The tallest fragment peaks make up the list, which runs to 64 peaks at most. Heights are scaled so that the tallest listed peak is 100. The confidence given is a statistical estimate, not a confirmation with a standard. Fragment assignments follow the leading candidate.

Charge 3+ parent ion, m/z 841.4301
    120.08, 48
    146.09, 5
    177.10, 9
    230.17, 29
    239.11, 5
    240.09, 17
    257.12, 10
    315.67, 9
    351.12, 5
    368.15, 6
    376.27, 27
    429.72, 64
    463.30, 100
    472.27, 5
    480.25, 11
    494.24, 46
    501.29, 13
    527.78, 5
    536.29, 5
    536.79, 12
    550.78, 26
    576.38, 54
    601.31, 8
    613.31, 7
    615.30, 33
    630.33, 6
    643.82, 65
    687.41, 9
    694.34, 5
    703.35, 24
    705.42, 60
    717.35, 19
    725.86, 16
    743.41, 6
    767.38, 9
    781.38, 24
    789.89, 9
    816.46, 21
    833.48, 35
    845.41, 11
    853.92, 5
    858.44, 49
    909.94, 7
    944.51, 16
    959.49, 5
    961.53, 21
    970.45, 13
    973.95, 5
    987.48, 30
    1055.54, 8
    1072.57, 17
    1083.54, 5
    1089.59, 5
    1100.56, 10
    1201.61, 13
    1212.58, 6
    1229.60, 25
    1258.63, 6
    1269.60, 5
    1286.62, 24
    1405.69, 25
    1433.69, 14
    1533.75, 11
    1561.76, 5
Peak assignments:
120.08	F immonium
230.17	tag ion
257.12	int. QQ
315.67	b3++
376.27	y1
429.72	b5++
463.30	y2
472.27	y6-H2O++
494.24	b6++
501.29	b2
536.29	y7-H2O++
536.79	y7-NH3++
550.78	b7++
576.38	y3
613.31	b3-NH3
615.30	b8++
630.33	b3
643.82	b9++
687.41	y4-H2O
703.35	y10-NH3++
705.42	y4
717.35	b10++
743.41	b4
781.38	b11++
816.46	y5-NH3
833.48	y5
845.41	b12++
858.44	b5
944.51	y6-NH3
959.49	a6
961.53	y6
970.45	b6-NH3
973.95	b14++
987.48	b6
1072.57	y7-NH3
1083.54	b7-NH3
1089.59	y7
1100.56	b7
1201.61	a8
1212.58	b8-NH3
1229.60	b8
1258.63	a9
1269.60	b9-NH3
1286.62	b9
1405.69	y10-NH3
1433.69	b10
1533.75	a11
1561.76	b11
Call: (tmt)-RDEIDELEGFQQQEISK(tmt) (confidence 99%)
Modifications: a TMT 6/10/11-plex tag on the N-terminus and a TMT 6/10/11-plex tag on K17
Molecular formula: C103[13C]8H178N26[15N]2O38
Precursor mass error: -15.1 ppm
Share of listed intensity explained: 89%
Cleavages seen: 15 of 16
Organism: Mus musculus
Precursor neutral mass: 2521.268 Da

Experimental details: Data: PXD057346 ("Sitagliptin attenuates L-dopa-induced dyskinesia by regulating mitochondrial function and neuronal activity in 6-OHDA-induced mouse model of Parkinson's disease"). Organism: Mus musculus. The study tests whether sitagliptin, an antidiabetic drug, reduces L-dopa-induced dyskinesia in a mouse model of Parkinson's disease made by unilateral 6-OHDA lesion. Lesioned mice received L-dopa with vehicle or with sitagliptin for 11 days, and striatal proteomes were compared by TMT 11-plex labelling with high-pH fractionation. Enzymatic digestion was performed using trypsin. Instrument = Orbitrap Exploris 240; fragmentation = HCD.